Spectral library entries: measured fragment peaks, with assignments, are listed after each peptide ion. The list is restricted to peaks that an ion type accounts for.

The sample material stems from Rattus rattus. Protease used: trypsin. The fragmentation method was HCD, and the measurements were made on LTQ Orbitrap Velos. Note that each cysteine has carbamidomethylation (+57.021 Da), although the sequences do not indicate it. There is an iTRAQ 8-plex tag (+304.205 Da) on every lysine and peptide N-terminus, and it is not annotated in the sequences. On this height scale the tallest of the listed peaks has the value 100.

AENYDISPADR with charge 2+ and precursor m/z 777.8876
ion 102.055: 5 "Imm-E"
ion 112.087: 11 "Imm-R-NH3"
ion 136.076: 31 "Imm-Y"
ion 158.092: 28 "y1-NH3"
ion 175.119: 100 "y1"
ion 238.119: 5 "internal SPA-H2O"
ion 256.129: 8 "internal SPA"
ion 273.119: 17 "y2-NH3"
ion 284.124: 27 "internal PAD"
ion 290.146: 6 "y2"
ion 305.208: 5 "cleaved tag"
ion 344.153: 10 "y3-NH3"
ion 348.253: 5 "a1"
ion 371.155: 6 "internal SPAD"
ion 376.247: 28 "b1"
ion 393.141: 11 "internal NYD"
ion 441.209: 26 "y4-NH3"
ion 458.236: 18 "y4"
ion 477.296: 4 "a2"
ion 505.289: 9 "b2"
ion 528.241: 4 "y5-NH3"
ion 545.268: 8 "y5"
ion 619.331: 11 "b3"
ion 640.343: 2 "y6-H2O"
ion 658.352: 15 "y6"
ion 897.419: 5 "b5"
Conf.: 0.99

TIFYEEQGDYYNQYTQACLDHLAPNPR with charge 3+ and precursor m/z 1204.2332
ion 101.071: 6 "Imm-Q"
ion 110.071: 14 "Imm-H"
ion 136.076: 100 "Imm-Y"
ion 158.090: 3 "y1-NH3"
ion 175.119: 9 "y1"
ion 212.104: 8 "internal PN"
ion 230.115: 5 "internal TQ"
ion 240.098: 5 "internal EQ-H2O"
ion 241.084: 6 "internal EE-H2O"
ion 243.108: 9 "internal NQ"
ion 253.093: 5 "internal DH"
ion 255.146: 25 "y2-NH3"
ion 258.107: 4 "internal EQ"
ion 259.095: 4 "internal EE"
ion 265.121: 3 "internal YT"
ion 272.172: 20 "y2"
ion 278.118: 3 "internal YN"
ion 283.143: 8 "internal APN"
ion 293.113: 8 "internal YE"
ion 299.138: 3 "internal YY-CO"
ion 301.114: 8 "internal QGD"
ion 311.140: 4 "internal FY"
ion 327.135: 3 "internal YY"
ion 366.178: 6 "internal LDH"
ion 369.188: 8 "y3-NH3"
ion 389.147: 5 "internal CLD"
ion 406.258: 35 "b1"
ion 407.266: 5 "b1 iso1"
ion 440.176: 4 "internal FYE"
ion 466.237: 5 "y4-NH3"
ion 483.267: 46 "y4"
ion 491.348: 7 "a2"
ion 501.332: 11 "b2-H2O"
ion 519.341: 26 "b2"
ion 520.337: 7 "b2 iso1"
ion 554.305: 39 "y5"
ion 638.415: 8 "a3"
ion 666.410: 29 "b3"
ion 667.397: 17 "y6"
ion 804.449: 30 "y7"
ion 829.471: 12 "b4"
ion 919.472: 4 "y8"
ion 920.484: 5 "y8 iso1"
ion 958.517: 8 "b5"
ion 1032.553: 4 "y9"
ion 1087.562: 5 "b6"
Conf.: 0.99

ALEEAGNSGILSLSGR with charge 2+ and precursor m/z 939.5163
ion 102.055: 10 "Imm-E"
ion 112.087: 19 "Imm-R-NH3"
ion 158.093: 46 "y1-NH3"
ion 175.119: 45 "y1"
ion 215.114: 13 "y2-NH3"
ion 232.140: 13 "y2"
ion 240.135: 10 "internal SGI-H2O"
ion 243.109: 10 "internal AGN"
ion 258.144: 16 "internal SGI"
ion 296.197: 8 "internal ILS-H2O"
ion 302.147: 19 "y3-NH3"
ion 305.209: 16 "cleaved tag"
ion 314.210: 5 "internal ILS"
ion 319.172: 14 "y3"
ion 348.253: 12 "a1"
ion 376.247: 100 "b1"
ion 432.258: 5 "y4"
ion 461.338: 8 "a2"
ion 489.331: 19 "b2"
ion 519.290: 9 "y5"
ion 618.375: 12 "b3"
ion 747.420: 6 "b4"
Conf.: 0.99

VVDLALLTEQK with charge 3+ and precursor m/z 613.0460
ion 101.071: 3 "Imm-Q"
ion 102.055: 4 "Imm-E"
ion 197.128: 6 "internal LT-H2O"
ion 203.103: 9 "internal TE-CO"
ion 215.103: 5 "internal VD"
ion 215.137: 5 "internal LT"
ion 231.100: 5 "internal TE"
ion 305.209: 8 "cleaved tag"
ion 376.282: 7 "a1"
ion 404.278: 44 "b1"
ion 451.316: 25 "y1"
ion 503.346: 17 "b2"
ion 561.366: 2 "y2-H2O"
ion 562.349: 14 "y2-NH3"
ion 579.378: 7 "y2"
ion 618.374: 100 "b3"
ion 703.461: 7 "a4"
ion 708.420: 4 "y3"
ion 731.457: 47 "b4"
ion 802.495: 70 "b5"
ion 809.463: 8 "y4"
ion 915.584: 12 "b6"
Conf.: 0.99

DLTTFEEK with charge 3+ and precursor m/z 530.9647
ion 102.055: 13 "Imm-E"
ion 221.129: 19 "internal TF-CO"
ion 226.161: 2 "y1^2"
ion 231.099: 2 "internal EE-CO"
ion 241.082: 5 "internal EE-H2O"
ion 249.123: 19 "internal TF"
ion 259.092: 3 "internal EE"
ion 277.118: 13 "internal FE"
ion 281.677: 1 "y2-H2O^2"
ion 305.210: 7 "cleaved tag"
ion 346.197: 1 "y3-H2O^2"
ion 378.166: 1 "internal TFE"
ion 420.236: 100 "b1"
ion 451.315: 54 "y1"
ion 505.326: 9 "a2"
ion 533.321: 41 "b2"
ion 562.348: 17 "y2-H2O"
ion 580.358: 41 "y2"
ion 606.375: 3 "a3"
ion 616.358: 39 "b3-H2O"
ion 634.369: 19 "b3"
ion 691.389: 23 "y3-H2O"
ion 707.422: 4 "a4"
ion 709.400: 24 "y3"
ion 717.405: 45 "b4-H2O"
ion 735.416: 23 "b4"
ion 838.458: 2 "y4-H2O"
ion 854.490: 4 "a5"
ion 856.469: 7 "y4"
ion 864.474: 5 "b5-H2O"
ion 882.485: 5 "b5"
ion 957.516: 2 "y5"
ion 1011.527: 3 "b6"
Conf.: 0.99